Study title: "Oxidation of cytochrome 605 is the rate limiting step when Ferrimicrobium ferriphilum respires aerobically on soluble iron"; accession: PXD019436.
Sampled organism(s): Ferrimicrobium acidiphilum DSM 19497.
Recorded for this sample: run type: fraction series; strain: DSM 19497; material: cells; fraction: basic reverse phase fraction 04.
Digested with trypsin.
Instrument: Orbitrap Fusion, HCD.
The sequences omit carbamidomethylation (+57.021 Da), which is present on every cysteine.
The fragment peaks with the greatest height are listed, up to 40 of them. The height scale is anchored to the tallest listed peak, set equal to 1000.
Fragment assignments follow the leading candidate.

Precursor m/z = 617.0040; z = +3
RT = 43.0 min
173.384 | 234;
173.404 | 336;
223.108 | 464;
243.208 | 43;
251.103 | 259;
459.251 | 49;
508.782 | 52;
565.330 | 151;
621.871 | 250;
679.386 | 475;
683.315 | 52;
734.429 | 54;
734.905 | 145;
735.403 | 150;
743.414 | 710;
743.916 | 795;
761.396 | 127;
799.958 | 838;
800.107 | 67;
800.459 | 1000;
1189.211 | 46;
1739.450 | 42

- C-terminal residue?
  R, arginine.

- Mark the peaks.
  * 761.396 = y7
* 459.251 = y8^2+ +R
* 508.782 = y9^2+ +V
* 565.330 = y10^2+ +L
* 621.871 = y11^2+ +L
* 679.386 = y12^2+ +D
* 743.414 = y13^2+ +Q
* 799.958 = y14^2+ +L
* 251.103 = b2 +SY
* 734.905 = y13-NH3^2+
* 223.108 = a2
* 735.403 = y13-NH3^2+ iso1
* 743.916 = y13^2+ iso1
* 800.459 = y14^2+ iso1

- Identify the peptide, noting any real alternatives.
  SYLQDLLVRPFQ[Deamidated]GVGR
Chance of being right: 85%
Also possible: other (prob. 15%)